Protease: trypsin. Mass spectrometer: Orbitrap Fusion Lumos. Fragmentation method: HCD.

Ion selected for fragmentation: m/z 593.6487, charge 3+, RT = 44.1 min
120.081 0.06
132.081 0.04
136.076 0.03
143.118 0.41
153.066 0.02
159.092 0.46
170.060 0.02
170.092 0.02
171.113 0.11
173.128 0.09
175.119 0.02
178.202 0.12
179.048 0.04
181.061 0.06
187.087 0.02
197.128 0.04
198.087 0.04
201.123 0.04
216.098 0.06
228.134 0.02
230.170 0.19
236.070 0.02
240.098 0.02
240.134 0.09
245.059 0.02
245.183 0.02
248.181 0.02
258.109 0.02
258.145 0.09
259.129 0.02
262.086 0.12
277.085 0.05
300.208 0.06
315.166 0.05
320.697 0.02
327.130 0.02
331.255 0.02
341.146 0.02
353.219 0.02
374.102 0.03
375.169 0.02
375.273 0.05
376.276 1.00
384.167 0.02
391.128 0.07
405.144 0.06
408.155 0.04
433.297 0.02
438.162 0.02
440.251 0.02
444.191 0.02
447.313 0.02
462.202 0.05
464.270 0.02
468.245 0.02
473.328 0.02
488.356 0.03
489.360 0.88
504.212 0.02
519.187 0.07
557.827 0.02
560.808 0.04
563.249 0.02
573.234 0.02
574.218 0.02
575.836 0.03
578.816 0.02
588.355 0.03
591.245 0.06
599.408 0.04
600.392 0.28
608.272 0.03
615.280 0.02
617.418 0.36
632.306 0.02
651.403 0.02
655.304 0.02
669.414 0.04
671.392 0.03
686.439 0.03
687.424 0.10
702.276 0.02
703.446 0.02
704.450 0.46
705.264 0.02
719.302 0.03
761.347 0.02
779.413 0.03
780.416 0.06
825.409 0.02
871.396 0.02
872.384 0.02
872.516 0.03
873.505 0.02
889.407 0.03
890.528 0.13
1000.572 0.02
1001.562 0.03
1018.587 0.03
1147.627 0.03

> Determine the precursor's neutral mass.
It comes to 1777.924 Da, via (m/z − 1.00728) × 3.

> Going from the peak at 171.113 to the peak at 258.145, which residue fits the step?
The match is serine (S): gap 87.032, residue mass 87.032.

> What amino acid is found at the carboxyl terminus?
K, lysine.

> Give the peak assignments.
y1 = 376.28, y2 = 489.36, y2^2+ = 245.18, y3 = 617.42, y4 = 704.45, y5 = 890.53, y6 = 1018.59, y7 = 1147.63, b2 = 171.11, b3 = 258.15, b6 = 632.31, b7 = 761.35, b8 = 889.41, y3-18 = 599.41, y3-17 = 600.39, y4-18 = 686.44, y4-17 = 687.42, y5-18 = 872.52, y5-17 = 873.51, y6-18 = 1000.57, y6-17 = 1001.56, b3-18 = 240.13, b4-18 = 353.22, b5-17 = 468.25, b6-17 = 615.28, b8-64 = 825.41, b8-18 = 871.40, b8-17 = 872.38, a2 = 143.12, int IS-28 = 173.13, int SQ-18 = 198.09, int IS = 201.12, int SQ = 216.10, int LN = 228.13, int EQ-18 = 240.10, int EQ = 258.11, int NM[Oxidation] = 262.09, int M[Oxidation]E = 277.09, int SLN = 315.17, int LNM[Oxidation] = 375.17, int NM[Oxidation]E = 391.13, int M[Oxidation]EQ = 405.14, int EQW = 444.19, int SLNM[Oxidation] = 462.20, int LNM[Oxidation]E = 504.21, int NM[Oxidation]EQ = 519.19, imm W = 159.09, tag ion = 230.17

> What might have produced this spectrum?
GISLNM[Oxidation]EQWSQLK[TMT6plex] - 99%

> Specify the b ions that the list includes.
b2, b3, b6, b7 and b8.

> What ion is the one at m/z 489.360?
m/z 489.360 is assigned as y2, that is, the last 2 residues (LK), charge 1+.

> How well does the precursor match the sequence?
Using the theoretical m/z of 593.6485, one obtains an error of +0.4 ppm.